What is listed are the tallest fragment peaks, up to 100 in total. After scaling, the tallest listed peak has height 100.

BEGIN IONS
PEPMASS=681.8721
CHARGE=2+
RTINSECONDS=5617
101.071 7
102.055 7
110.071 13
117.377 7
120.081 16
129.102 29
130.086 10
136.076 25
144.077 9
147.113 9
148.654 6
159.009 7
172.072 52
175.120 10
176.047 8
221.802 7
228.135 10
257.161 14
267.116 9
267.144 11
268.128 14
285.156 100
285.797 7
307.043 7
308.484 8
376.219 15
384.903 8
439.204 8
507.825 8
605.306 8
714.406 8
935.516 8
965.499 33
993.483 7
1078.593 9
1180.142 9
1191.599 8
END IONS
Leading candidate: NGLISFQNLTQK
Reliability: 90%
Precursor mass error: -0.5 ppm
Intensity explained: 63%
Peak assignments: 285.156: b3 | 172.072: b2 | 965.499: y8 | 129.102: y1-H2O | 120.081: Imm-F | 376.219: y3 | 257.161: a3 | 268.128: b3-NH3 | 267.144: b3-H2O | 130.086: y1-NH3 | 228.135: internal-NL | 1078.593: y9 | 144.077: a2 | 147.113: y1 | 101.071: Imm-Q

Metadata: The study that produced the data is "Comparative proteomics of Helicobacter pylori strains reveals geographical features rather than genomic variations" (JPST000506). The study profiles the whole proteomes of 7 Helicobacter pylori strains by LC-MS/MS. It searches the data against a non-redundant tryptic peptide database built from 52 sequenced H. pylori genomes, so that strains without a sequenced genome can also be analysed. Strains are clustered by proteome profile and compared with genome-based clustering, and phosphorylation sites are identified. Conditions of this sample: organism: Helicobacter pylori. Digestion protease: trypsin.